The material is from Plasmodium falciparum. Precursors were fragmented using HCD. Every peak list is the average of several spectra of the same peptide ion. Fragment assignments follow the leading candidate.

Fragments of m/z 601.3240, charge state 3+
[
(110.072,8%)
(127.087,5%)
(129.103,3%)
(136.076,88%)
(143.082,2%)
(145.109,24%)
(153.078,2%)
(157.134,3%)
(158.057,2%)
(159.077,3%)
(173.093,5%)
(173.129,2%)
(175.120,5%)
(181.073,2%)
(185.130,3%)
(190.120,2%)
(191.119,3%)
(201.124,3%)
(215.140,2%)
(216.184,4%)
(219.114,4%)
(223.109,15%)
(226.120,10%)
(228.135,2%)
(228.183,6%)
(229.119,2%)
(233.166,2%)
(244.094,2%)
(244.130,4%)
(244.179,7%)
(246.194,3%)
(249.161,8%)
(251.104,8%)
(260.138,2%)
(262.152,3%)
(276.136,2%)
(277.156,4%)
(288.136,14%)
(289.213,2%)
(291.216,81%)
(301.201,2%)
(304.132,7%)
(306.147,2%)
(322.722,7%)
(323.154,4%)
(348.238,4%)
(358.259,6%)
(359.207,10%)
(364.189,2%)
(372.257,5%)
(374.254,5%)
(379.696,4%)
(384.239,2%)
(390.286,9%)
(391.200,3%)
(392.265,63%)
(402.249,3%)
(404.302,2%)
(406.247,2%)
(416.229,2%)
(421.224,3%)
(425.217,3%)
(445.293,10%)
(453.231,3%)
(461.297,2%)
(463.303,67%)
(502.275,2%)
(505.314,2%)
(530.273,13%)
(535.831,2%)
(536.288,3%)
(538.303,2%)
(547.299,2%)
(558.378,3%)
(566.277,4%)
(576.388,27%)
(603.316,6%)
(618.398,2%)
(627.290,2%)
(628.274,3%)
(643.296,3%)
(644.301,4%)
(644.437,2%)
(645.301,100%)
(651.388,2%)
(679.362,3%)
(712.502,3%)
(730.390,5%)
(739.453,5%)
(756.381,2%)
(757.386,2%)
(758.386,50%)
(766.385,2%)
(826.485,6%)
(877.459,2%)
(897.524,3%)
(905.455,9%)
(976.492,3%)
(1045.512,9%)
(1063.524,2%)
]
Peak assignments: y1 +K[iTRAQ4plex] = 291.216, y2 +T = 392.265, y3 +A = 463.303, y4 +L = 576.388, y5 +Y = 739.453, y6 +S = 826.485, y7 +A = 897.524, b1 +[iTRAQ4plex]-V = 244.179, b2 +D = 359.207, b3 +G = 416.229, b4 +N = 530.273, b5 +D = 645.301, b6 +L = 758.386, b7 +F = 905.455, b8 +A = 976.492, b9 +S = 1063.524, y2-H2O = 374.254, y3-H2O = 445.293, y4-H2O = 558.378, b5-H2O = 627.290, b5-NH3 = 628.274, b9-H2O = 1045.512, a1 = 216.184, a4 = 502.275, a6 = 730.390, a7 = 877.459, int LA-CO = 157.134, int AS = 159.077, int AT = 173.093, int LA = 185.130, int FA-CO = 191.119, int DL-CO = 201.124, int FA = 219.114, int SY-CO = 223.109, int DL = 229.119, int YL-CO = 249.161, int SY = 251.104, int YL = 277.156, int FAS-H2O = 288.136, int FAS = 306.147, int SYL = 364.189, immonium Y = 136.076, whole tag = 145.109
First choice: [iTRAQ4plex]-VDGNDLFASYLATK[iTRAQ4plex]
Confidence: near certain
PTMs: an iTRAQ 4-plex tag on the N-terminus and an iTRAQ 4-plex tag on K14; Intensity explained: 78%; Backbone bonds with an ion: 13 of 13; Residues the ladder does not order: none